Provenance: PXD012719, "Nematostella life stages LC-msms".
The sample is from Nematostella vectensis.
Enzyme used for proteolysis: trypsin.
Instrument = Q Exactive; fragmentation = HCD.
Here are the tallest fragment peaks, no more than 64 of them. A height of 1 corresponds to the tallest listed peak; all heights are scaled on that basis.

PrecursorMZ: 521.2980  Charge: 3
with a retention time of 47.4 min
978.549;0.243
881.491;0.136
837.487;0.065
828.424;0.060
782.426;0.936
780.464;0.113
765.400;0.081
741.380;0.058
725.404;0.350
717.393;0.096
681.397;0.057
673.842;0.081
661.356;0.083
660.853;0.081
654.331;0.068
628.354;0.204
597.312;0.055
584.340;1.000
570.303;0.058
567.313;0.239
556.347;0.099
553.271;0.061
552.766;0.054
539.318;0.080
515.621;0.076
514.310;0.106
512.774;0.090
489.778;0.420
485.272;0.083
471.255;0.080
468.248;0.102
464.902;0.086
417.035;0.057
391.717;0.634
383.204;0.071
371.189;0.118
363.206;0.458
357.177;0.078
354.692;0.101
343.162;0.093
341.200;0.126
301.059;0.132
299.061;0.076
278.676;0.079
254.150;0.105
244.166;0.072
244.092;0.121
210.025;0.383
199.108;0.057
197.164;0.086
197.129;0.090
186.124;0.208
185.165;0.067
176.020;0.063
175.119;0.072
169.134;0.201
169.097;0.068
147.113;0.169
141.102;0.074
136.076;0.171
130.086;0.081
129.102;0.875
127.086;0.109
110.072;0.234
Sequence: KIENVPVGPNNRPK
ID confidence: 0.99
Modified residues: none | Formula: C68H116N22O20 | Error: -0.9 ppm | Bond coverage: 11 of 13 | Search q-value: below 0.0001 | From protein: Peptidyl-prolyl cis-trans isomerase (NEMVEDRAFT_v1g165372, A7S1Q9) | Location: 150-163 | Taxon: Nematostella vectensis | Measured neutral mass: 1560.872 Da
Explained peaks: 584.340 -> b5, 782.426 -> y7, 129.102 -> y1-H2O, 391.717 -> y7++, 363.206 -> y6++, 489.778 -> y9++, 725.404 -> y6, 978.549 -> y9, 567.313 -> b5-NH3, 628.354 -> y5, 169.134 -> int(VP-CO), 147.113 -> y1, 881.491 -> y8, 341.200 -> b6++, 244.092 -> int(EN), 780.464 -> b7, 514.310 -> y4, 254.150 -> int(PVG), 468.248 -> b4-NH3, 354.692 -> y6-NH3++, 556.347 -> a5, 717.393 -> y13++, 343.162 -> int(ENV), 197.129 -> int(VP), 485.272 -> b4, 661.356 -> y12++ iso1, 130.086 -> y1-NH3, 660.853 -> y12++, 765.400 -> y7-NH3, 357.177 -> int(IEN), 515.621 -> precursor-NH3+++, 244.166 -> y2, 383.204 -> y7-NH3++, 837.487 -> b8, 681.397 -> b6